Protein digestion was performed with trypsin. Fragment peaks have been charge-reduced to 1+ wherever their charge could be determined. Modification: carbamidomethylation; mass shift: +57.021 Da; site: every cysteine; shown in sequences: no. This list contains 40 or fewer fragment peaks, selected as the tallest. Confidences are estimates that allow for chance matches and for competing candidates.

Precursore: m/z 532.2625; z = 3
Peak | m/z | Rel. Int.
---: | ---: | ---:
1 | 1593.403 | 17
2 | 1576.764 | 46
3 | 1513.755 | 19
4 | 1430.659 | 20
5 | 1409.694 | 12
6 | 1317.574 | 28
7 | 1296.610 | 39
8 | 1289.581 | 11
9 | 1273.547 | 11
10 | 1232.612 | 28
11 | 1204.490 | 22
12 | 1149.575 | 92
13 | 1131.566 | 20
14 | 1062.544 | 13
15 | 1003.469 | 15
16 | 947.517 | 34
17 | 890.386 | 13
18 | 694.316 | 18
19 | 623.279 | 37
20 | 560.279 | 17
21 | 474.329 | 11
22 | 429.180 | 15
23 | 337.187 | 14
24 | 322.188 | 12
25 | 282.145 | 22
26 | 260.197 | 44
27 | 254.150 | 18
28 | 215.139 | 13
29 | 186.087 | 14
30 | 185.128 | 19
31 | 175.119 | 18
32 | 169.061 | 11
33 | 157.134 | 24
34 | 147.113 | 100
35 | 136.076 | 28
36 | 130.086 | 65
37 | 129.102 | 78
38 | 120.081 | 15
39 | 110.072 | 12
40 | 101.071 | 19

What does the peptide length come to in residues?
14 residues in total.

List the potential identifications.
QGLM(+15.99)SDSDRDTILK, 99%

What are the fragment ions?
y1+ 147.113, y10+ 1149.575, y1-H2O+ 129.102, y1-NH3+ 130.086, y2+ 260.197, y11+ 1296.610, y8+ 947.517, y11-CH4SO+ 1232.612, b12-H2O+ 1317.574, b11-H2O+ 1204.490, b3-NH3+ 282.145, y10-H2O+ 1131.566, b13-H2O+ 1430.659, a1+ 101.071, b4-NH3+ 429.180, b2+ 186.087, y9+ 1062.544, int(TI) 215.139, y12+ 1409.694, b2-NH3+ 169.061, y4+ 474.329

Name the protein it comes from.
Argininosuccinate lyase, chloroplastic-like (LOC104242916, A0A1U7XWD9, Nicotiana sylvestris), residues 118 to 131 (not unique: other genes encoding it, 2).